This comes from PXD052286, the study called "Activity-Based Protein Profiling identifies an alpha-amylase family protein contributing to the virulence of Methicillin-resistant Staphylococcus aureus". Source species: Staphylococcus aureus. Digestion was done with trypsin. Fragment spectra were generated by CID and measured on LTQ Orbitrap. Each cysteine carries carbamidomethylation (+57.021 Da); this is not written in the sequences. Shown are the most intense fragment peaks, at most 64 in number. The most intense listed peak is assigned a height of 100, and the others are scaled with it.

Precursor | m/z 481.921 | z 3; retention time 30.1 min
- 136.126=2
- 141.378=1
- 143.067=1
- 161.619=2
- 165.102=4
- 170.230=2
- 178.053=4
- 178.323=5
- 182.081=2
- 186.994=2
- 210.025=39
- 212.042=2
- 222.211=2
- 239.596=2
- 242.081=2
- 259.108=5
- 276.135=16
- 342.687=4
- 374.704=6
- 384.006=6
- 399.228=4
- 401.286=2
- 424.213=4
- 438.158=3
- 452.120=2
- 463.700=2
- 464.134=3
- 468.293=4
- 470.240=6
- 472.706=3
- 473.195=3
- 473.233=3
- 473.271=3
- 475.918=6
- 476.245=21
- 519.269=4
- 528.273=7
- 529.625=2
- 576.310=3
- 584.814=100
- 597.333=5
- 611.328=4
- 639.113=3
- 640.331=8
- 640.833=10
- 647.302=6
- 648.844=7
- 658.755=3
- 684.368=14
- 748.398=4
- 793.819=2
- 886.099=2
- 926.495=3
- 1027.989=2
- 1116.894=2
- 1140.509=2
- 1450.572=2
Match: FQLEELSEAHLK [0.99]
Share of listed intensity explained: 55%
Neutral mass: 1442.741 Da
Residues the ladder does not order: A9-K12
Identified fragments:
259.108: b2-NH3
276.135: b2
342.687: y6++
399.228: y7++
468.293: y4
475.918: parent-H2O+++
476.245: parent-NH3+++
519.269: y9-H2O++
528.273: y9++
584.814: y10++
597.333: y5
647.302: b5
648.844: y11++
684.368: y6
926.495: y8